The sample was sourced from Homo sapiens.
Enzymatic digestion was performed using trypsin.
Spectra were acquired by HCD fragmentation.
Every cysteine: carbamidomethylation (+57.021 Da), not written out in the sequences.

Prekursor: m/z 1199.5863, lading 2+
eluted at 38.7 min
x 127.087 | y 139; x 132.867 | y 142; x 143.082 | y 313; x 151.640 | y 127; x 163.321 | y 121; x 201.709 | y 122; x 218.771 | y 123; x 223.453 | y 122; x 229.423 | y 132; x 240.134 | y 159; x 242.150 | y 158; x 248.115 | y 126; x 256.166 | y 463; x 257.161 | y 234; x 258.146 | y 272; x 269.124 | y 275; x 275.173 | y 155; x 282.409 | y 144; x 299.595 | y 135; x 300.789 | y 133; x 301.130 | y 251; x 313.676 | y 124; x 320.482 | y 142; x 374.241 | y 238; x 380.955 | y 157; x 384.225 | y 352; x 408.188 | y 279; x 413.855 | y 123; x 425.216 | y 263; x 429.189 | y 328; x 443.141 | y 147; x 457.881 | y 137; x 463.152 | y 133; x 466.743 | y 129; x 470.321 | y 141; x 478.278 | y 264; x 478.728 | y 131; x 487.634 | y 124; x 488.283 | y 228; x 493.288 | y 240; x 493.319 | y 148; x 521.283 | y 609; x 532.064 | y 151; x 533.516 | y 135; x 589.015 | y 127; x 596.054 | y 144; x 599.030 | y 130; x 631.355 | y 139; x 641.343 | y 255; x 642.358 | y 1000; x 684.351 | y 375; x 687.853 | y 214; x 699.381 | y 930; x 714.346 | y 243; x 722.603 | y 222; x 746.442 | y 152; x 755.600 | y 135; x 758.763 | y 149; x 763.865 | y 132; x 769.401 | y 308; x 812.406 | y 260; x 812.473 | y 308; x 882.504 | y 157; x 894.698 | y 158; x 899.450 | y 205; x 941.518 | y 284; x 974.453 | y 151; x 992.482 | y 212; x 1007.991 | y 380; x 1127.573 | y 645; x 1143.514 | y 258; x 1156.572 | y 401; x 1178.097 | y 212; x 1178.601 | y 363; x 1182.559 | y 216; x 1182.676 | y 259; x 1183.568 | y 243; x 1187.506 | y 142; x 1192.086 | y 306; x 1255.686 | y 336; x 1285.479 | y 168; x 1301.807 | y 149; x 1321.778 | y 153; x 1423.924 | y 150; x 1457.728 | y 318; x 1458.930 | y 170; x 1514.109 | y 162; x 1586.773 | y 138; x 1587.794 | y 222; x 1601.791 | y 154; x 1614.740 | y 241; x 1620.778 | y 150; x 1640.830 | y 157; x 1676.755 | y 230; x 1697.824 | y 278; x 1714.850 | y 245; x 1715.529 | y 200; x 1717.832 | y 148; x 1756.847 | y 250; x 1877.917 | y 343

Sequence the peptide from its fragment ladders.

Precursor m/z 1199.5863 at 2+ works out to 2397.158 Da neutral mass.

y series, reading in from the C-terminus, initial value water plus a proton (19.018):
y2 275.173: +256.155 = possibly K + Q (order not shown)
y3 374.241: +99.068 = V
y4 488.283: +114.042 = N
y6 642.358: +154.075 = possibly G + P (order not shown)
y7 699.381: +57.023 = G
y8 812.473: +113.092 = L/I
y9 941.518: +129.045 = E
y11 1127.573: +186.055 = possibly A + D, or E + G (order not shown)
y12 1255.686: +128.113 = K
y14 1457.728: +202.042 = possibly D + S (order not shown)
y15 1586.773: +129.045 = E
y16 1714.850: +128.077 = Q
y17 1877.917: +163.067 = Y
Mass difference, last y ion to MH+: 520.25 = a gap, not read here

Starting from a proton (1.007), the b series reads from the N-terminus:
b ion 143.082: +142.075 = a mass that would fit A + A
b ion 256.166: +113.084 = L/I
b ion 384.225: +128.059 = Q
b ion 521.283: +137.058 = H
b ion 684.351: +163.068 = Y
b ion 812.406: +128.055 = Q
b ion 1143.514: +331.108 = a gap, not read here

Combined: (142.075 Da)LQHYQE(202.042 Da)K(186.055 Da)ELG(154.075 Da)NV(256.155 Da). These steps give only the mass of each gap. L stands for leucine or isoleucine, which have the same mass.

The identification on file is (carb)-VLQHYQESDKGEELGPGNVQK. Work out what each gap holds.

(carb)-V weighs 142.074, for the gap of 142.075.
SD weighs 202.059, for the gap of 202.042.
GE weighs 186.064, for the gap of 186.055.
PG weighs 154.074, for the gap of 154.075.
QK weighs 256.154, for the gap of 256.155.
Total: 2397.156 Da calculated, 2397.158 Da from the precursor.

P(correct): 99%
Ions assigned:
| m/z | ion |
|---|---|
| 143.082 | b1 |
| 256.166 | b2 |
| 257.161 | y2-H2O |
| 258.146 | y2-NH3 |
| 269.124 | internal PGN |
| 275.173 | y2 |
| 374.241 | y3 |
| 384.225 | b3 |
| 429.189 | internal QHY |
| 488.283 | y4 |
| 493.288 | a4 |
| 521.283 | b4 |
| 642.358 | y6 |
| 684.351 | b5 |
| 699.381 | y7 |
| 812.406 | b6 |
| 812.473 | y8 |
| 941.518 | y9 |
| 1007.991 | y18^2 |
| 1127.573 | y11 |
| 1143.514 | b9 |
| 1255.686 | y12 |
| 1457.728 | y14 |
| 1586.773 | y15 |
| 1697.824 | y16-NH3 |
| 1714.850 | y16 |
| 1756.847 | b15 |
| 1877.917 | y17 |